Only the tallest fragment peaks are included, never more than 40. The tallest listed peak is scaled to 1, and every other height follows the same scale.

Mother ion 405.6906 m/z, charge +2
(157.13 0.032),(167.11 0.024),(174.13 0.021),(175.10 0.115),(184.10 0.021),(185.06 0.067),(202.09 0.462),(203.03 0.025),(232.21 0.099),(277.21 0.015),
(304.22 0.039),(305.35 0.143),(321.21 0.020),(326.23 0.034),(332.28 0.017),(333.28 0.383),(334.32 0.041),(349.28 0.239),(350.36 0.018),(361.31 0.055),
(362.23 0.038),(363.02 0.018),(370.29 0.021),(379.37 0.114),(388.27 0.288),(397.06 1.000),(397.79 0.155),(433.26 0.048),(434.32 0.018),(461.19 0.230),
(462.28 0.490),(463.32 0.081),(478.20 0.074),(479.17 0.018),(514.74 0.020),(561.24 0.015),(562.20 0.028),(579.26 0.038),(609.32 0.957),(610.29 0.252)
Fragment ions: 175.10 [y1 +R]; 232.21 [y2 +G]; 333.28 [y3 +T]; 462.28 [y4 +E]; 609.32 [y5 +F]; 305.35 [y5^2]; 202.09 [b2 +SN]; 349.28 [b3 +F]; 478.20 [b4 +E]; 579.26 [b5 +T]; 157.13 [y1-H2O]; 184.10 [b2-H2O]; 185.06 [b2-NH3]; 461.19 [b4-NH3]; 561.24 [b5-H2O]; 562.20 [b5-NH3]; 174.13 [a2]; 321.21 [a3]; 397.06 [p-H2O^2]; 350.36 [b3 M+1]; 463.32 [y4 M+1]; 479.17 [b4 M+1]; 610.29 [y5 M+1]
Putative peptide: SNFETGR, probability 0.99
Modifications: none
Calculated mass: 809.3668 Da
Mass error: -0.2 ppm
Intensity explained: 83%
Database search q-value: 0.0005
Observed mass: 809.367 Da
Residues the ladder does not order: S1-N2

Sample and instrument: The study's record names Bathymodiolus thermophilus and Bathymodiolus azoricus. Protease: trypsin. Fragment m/z values are accurate only to about 0.5.